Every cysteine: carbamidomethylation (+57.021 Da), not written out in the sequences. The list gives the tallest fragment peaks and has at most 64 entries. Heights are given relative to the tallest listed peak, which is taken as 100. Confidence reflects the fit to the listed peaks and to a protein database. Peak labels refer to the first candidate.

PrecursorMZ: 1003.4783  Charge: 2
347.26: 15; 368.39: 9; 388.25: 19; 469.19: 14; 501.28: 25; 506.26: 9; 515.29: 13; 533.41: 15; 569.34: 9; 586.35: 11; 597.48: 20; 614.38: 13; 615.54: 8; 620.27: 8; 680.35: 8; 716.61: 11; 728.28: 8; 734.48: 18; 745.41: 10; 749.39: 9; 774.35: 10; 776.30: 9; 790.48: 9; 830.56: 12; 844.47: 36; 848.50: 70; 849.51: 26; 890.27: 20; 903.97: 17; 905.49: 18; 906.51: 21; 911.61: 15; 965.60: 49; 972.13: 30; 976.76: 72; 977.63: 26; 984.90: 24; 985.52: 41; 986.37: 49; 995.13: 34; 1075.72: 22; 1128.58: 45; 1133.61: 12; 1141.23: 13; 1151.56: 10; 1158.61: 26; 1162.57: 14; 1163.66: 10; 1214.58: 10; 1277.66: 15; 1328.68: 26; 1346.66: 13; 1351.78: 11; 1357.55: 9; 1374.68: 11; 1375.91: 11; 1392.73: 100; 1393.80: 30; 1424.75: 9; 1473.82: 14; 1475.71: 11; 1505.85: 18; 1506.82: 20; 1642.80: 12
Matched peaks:
347.26: y3
388.25: b3
501.28: b4
533.41: y5
586.35: a5
597.48: b5-NH3
614.38: b5
620.27: y6
734.48: y7
844.47: b7
848.50: y8
849.51: y8 M+1
1075.72: y10
1158.61: b10
1162.57: y11
1163.66: y11 M+1
1277.66: y12
1374.68: y13-H2O
1392.73: y13
1393.80: y13 M+1
1473.82: b13
1505.85: y14
1506.82: y14 M+1
1642.80: b15-NH3
Proposed sequence: CLNLIS(+27.99)DSNINNSSVAEK, good
PTMs: formylation on S6
Formula: C81H136N24O33S
Precursor error: -0.1 ppm
Share of listed intensity explained: 43%
Cleavages seen: 11 of 17
Source protein: SWI/SNF complex subunit SWI3 (SWI3, P32591)
Protein positions: 743-760
Taxon: Saccharomyces cerevisiae
Measured neutral mass: 2004.942 Da
Residues the ladder does not order: C1-N3, N9-I10, S14-V15, A16-K18

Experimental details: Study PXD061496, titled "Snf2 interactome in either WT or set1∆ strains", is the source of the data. Sample species: Saccharomyces cerevisiae. The study asks whether the histone H3K4 methyltransferase complex SET1C/COMPASS interacts with and methylates the SWI/SNF remodeler subunit Snf2 in vivo. GFP-tagged Snf2 was affinity-purified with GFP nanobodies from wild-type and set1 deletion yeast strains (three biological replicates each, plus untagged controls), and co-purifying proteins and modifications were identified by LC-MS/MS. Recorded for this sample: material: Snf2-GFP affinity purification; extract: GFP nanobody pull-down, in-gel trypsin digest. Proteolysis was carried out with trypsin. The peptides were measured on Orbitrap Fusion. Fragment m/z values are accurate only to about 0.5.